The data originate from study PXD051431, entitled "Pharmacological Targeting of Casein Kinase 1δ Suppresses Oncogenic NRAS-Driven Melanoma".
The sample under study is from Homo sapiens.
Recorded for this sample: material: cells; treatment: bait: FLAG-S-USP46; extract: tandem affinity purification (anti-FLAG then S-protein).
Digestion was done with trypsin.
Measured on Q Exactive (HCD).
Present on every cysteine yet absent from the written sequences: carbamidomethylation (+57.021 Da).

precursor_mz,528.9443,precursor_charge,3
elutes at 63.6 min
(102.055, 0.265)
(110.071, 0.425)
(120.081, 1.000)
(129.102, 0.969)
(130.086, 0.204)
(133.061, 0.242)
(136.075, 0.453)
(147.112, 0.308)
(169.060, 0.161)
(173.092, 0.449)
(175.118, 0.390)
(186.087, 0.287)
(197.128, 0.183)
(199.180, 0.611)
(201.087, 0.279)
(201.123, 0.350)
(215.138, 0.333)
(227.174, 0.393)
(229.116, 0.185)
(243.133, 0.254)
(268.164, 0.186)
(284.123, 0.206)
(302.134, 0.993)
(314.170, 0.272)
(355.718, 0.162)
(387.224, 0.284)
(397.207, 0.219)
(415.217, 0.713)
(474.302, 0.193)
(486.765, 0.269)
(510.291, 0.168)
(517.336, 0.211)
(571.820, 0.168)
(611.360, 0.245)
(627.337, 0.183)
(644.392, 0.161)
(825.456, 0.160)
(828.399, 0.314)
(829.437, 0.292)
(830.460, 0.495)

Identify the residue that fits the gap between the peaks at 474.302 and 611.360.
Measured gap 137.058 versus residue mass 137.059: a match to histidine (H).

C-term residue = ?
Arginine, symbol R.

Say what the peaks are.
ion	m/z
E immonium	102.055
H immonium	110.071
F immonium	120.081
b2-17	169.060
y1	175.118
b2	186.087
y6^2+	355.718
y4	474.302
y8^2+	486.765
y10^2+	571.820
y5	611.360
y11-17^2+	627.337
y7	825.456

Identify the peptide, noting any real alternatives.
ANEQGLFDVHSVLR
Match confidence: high, 99%

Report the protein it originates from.
CD276 antigen (CD276, Q5ZPR3), residues 414 to 427.

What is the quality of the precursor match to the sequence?
That is an error of +3.4 ppm, since the calculated m/z is 528.9425.

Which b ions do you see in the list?
b2.